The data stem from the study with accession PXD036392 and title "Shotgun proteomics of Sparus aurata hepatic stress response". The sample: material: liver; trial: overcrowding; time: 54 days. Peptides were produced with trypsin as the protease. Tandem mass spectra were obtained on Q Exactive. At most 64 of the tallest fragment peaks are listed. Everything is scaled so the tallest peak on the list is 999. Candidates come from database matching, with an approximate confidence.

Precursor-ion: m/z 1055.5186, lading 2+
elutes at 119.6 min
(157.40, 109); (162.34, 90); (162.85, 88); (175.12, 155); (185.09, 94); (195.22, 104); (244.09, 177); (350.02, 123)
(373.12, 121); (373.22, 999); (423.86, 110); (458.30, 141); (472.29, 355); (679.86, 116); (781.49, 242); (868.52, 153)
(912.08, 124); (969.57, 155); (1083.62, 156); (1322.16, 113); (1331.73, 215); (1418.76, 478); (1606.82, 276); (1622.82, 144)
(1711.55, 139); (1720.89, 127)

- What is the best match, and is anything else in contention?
  ENM[Oxidation]IGMSFTNTSPLVVPTR
How sure: very likely

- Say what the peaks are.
  175.12 = y1, 373.22 = y3, 472.29 = y4, 781.49 = y7, 868.52 = y8, 969.57 = y9, 1083.62 = y10, 1331.73 = y12, 1418.76 = y13, 1606.82 = y15, 244.09 = b2, 373.12 = b3-H2O, 185.09 = SP internal

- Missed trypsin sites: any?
  Missed sites: 0.

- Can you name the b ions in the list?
  b2.

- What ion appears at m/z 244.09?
  That's b2 at m/z 244.09, in other words the first 2 residues (EN), charge 1+.